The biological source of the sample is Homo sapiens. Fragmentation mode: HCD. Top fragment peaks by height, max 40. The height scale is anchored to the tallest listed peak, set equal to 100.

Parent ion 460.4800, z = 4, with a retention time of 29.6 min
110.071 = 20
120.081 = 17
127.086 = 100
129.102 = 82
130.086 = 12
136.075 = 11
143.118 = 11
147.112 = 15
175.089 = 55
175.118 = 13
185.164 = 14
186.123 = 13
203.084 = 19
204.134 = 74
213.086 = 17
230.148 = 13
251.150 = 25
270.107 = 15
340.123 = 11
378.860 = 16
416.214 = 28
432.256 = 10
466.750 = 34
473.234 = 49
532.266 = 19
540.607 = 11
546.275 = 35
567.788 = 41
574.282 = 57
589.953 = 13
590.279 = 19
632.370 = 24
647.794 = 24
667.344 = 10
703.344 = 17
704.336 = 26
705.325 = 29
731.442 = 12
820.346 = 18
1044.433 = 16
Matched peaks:
y1	147.112
y2	204.134
y4	416.214
y5	473.234
y6	574.282
y7	705.325
y8	820.346
y10	1044.433
y12(2+)	647.794
y13(2+)	704.336
b9(2+)	567.788
y1-18	129.102
y1-17	130.086
y2-18	186.123
b12-18(2+)	703.344
PD internal	213.086
LH internal	251.150
GPD internal	270.107
SHD internal	340.123
Imm-H	110.071
Possible sequences:
1. M(+15.99)RKLHISHDMTGPDGK - 99%
Modified residues: oxidation on M1
Chemical formula: C76H127N25O24S2
Calculated mass: 1837.8927 Da
Error: -1.0 ppm
Share of listed intensity explained: 56%
Cleavages seen: 10 of 15
Source protein: Homeobox protein Hox-B5 (HOXB5, P09067)
Residues: 180-195
Observed mass: 1837.891 Da
Order taken from the database: M1-K3, H5-I6, S7-H8, P13-D14